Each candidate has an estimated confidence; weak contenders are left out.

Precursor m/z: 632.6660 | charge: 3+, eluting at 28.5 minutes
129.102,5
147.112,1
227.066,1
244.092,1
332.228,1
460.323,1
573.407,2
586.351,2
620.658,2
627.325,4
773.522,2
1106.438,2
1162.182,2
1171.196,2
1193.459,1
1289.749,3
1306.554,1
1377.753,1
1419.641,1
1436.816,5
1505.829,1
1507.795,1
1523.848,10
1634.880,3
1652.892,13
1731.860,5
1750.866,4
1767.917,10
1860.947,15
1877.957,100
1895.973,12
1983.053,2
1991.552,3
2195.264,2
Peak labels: 147.112 [y1] | 332.228 [y3] | 460.323 [y4] | 573.407 [y5] | 773.522 [y7] | 1289.749 [y12] | 1436.816 [y13] | 1523.848 [y14] | 1652.892 [y15] | 1767.917 [y16] | 244.092 [b2] | 129.102 [y1-H2O] | 1505.829 [y14-H2O] | 1634.880 [y15-H2O] | 227.066 [b2-NH3] | 1106.438 [b10-NH3] | 1193.459 [b11-NH3] | 1306.554 [b12-NH3] | 1419.641 [b13-NH3] | 1731.860 [b16-H2O] | 1895.973 [precursor]
Suggested sequence: QDESFTRGSDSLIKGKK
ID confidence: high
Lower-ranked matches: nothing close
Modifications: none; Molecular formula: C80H134N24O29; Monoisotopic mass: 1894.9749 Da; Precursor mass error: +0.7 ppm; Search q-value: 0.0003; Protein match: Prohibitin-2 (PHB2, Q2HJ97); Residues: 283-299; Taxon: Bos taurus; Precursor neutral mass: 1894.976 Da; Stretches of unproven order: T6-D10, S11-L12, G15-K16

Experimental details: Organism of origin: Bos taurus. No protease digestion was performed before the peptides were measured.